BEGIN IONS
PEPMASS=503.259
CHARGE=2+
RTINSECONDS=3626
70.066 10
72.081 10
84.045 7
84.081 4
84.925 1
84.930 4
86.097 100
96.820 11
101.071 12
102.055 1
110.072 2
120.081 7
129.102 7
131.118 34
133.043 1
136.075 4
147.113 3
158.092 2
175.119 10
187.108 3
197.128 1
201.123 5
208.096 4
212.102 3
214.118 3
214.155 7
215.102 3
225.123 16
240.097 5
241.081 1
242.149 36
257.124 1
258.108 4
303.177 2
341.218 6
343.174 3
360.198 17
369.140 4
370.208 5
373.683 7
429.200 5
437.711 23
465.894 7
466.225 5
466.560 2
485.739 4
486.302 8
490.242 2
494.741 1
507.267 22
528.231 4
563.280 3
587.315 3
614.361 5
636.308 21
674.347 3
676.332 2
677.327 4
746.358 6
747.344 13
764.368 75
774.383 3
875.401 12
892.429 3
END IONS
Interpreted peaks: [(175.119, "y1"), (303.177, "y2"), (360.198, "y3"), (507.267, "y4"), (636.308, "y5"), (764.368, "y6"), (892.429, "y7"), (242.149, "b2"), (370.208, "b3"), (158.092, "y1-NH3"), (343.174, "y3-NH3"), (490.242, "y4-NH3"), (746.358, "y6-H2O"), (747.344, "y6-NH3"), (373.683, "y6-H2O²⁺"), (875.401, "y7-NH3"), (437.711, "y7-H2O²⁺"), (225.123, "b2-NH3"), (214.155, "a2"), (494.741, "p-NH3²⁺"), (240.097, "internal QE-H2O"), (257.124, "internal QQ"), (258.108, "internal QE"), (84.045, "imm. E-H2O"), (86.097, "imm. L/I"), (101.071, "imm. Q"), (102.055, "imm. E"), (120.081, "imm. F")]
Candidate peptides:
  LQQEFGQR, probability 0.99
Theoretical neutral mass: 1004.5039 Da
Bond coverage: 7 of 7
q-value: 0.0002
Measured neutral mass: 1004.503 Da

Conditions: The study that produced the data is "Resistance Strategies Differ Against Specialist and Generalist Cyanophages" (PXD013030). Sample conditions: organism: Synechococcus; treatment: uninfected. Digestion: trypsin. Instrument: Q Exactive, HCD.